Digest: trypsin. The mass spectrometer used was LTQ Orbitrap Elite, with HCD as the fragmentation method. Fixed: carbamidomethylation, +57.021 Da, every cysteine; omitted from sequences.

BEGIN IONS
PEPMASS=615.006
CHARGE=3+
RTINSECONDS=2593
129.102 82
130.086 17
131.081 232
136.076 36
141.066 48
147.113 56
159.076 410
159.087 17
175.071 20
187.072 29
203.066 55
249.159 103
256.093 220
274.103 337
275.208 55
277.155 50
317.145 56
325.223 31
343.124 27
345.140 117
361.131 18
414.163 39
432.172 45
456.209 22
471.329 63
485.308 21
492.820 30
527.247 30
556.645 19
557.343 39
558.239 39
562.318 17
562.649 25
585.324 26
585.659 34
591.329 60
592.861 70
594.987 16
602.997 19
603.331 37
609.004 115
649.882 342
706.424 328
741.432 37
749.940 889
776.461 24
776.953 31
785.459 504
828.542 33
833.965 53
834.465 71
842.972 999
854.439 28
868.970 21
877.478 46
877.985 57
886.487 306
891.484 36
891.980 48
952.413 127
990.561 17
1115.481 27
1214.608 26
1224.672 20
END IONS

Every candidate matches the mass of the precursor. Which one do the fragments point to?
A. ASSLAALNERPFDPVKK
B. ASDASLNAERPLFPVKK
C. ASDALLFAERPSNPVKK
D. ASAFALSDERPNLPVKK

Choice B (ASDASLNAERPLFPVKK). Number of matched b and y ions: 6 for A, 16 for B, 10 for C and 6 for D.

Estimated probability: 0.99
Identified fragments: y1 +K (147.113), y2 +K (275.208), y4 +PV (471.329), y8^2 (492.820), y9^2 +E (557.343), y10^2 +A (592.861), y11^2 +N (649.882), y12^2 +L (706.424), y13^2 +S (749.940), y14^2 +A (785.459), y15^2 +D (842.972), y15^3 (562.318), y16^2 +S (886.487), y16^3 (591.329), b2 +AS (159.076), b3 +D (274.103), b4 +A (345.140), b5 +S (432.172), y1-18 (129.102), y1-17 (130.086), y13-17^2 (741.432), y15-18^2 (833.965), y15-17^2 (834.465), y16-18^2 (877.478), b2-18 (141.066), b3-18 (256.093), b5-18 (414.163), b6-18 (527.247), a2 (131.081), a4 (317.145), parent-18^3 (609.004), int(SD-28) (175.071), int(DA) (187.072), int(SD) (203.066), int(PVK) (325.223), y15^3+i (562.649), y16-18^2+i (877.985)